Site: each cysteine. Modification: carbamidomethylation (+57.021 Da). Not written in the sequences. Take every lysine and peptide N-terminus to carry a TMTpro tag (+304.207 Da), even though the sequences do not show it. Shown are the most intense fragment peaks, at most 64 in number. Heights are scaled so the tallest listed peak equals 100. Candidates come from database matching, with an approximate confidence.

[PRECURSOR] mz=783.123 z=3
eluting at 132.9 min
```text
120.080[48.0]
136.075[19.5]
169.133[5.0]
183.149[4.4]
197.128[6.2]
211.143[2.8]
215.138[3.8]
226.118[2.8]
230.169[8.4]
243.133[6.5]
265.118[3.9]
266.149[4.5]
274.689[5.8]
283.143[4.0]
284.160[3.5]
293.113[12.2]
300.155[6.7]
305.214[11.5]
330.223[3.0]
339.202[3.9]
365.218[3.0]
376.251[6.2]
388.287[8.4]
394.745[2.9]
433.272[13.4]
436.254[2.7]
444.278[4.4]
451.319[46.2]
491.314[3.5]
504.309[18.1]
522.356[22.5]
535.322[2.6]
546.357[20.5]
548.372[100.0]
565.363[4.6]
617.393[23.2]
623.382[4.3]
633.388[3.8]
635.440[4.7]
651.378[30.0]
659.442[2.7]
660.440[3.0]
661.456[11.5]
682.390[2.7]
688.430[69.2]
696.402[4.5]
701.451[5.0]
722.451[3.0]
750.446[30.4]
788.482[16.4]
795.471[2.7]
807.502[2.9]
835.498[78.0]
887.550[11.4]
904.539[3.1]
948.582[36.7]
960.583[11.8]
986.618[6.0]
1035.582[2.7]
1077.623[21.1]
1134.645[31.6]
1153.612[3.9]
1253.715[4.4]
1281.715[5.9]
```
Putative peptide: QLAAFLEGFYEIIPK
Confidence: 99%
Monoisotopic mass: 2346.3485 Da
Intensity explained: 68%
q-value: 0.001
Protein: E3 ubiquitin-protein ligase HUWE1 (Huwe1, Q7TMY8)
Protein's organism: Mus musculus
Measured neutral mass: 2346.347 Da
Peak annotations: 451.319 [y1 +K], 548.372 [y2 +P], 274.689 [y2^2], 661.456 [y3 +I], 433.272 [b1 +Q], 546.357 [b2 +L], 617.393 [b3 +A], 688.430 [b4 +A], 835.498 [b5 +F], 948.582 [b6 +L], 1077.623 [b7 +E], 1134.645 [b8 +G], 1281.715 [b9 +F], 1253.715 [y8-NH3], 807.502 [a5], 183.149 [int. IP-CO], 211.143 [int. IP], 215.138 [int. LE-CO], 243.133 [int. LE], 265.118 [int. YE-CO], 293.113 [int. YE], 300.155 [int. LEG], 120.080 [F immonium], 136.075 [Y immonium], 305.214 [whole tag]
Looks chimeric with: AQFVPLPVSVSVEFAVAATDCIAK, charge 4, m/z 782.69; its peaks: 504.309 [b2], 522.356 [y2], 635.440 [y3], 651.378 [b3], 750.446 [b4], 795.471 [y4], 960.583 [b6], 1153.612 [y8]

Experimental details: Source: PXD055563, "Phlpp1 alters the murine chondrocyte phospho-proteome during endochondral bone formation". The sample was sourced from Mus musculus. The sample: material: chondrocytes; extract: total protein (unenriched); fraction: 10. Digestion enzyme: trypsin. The instrument in this experiment was Orbitrap Fusion Lumos.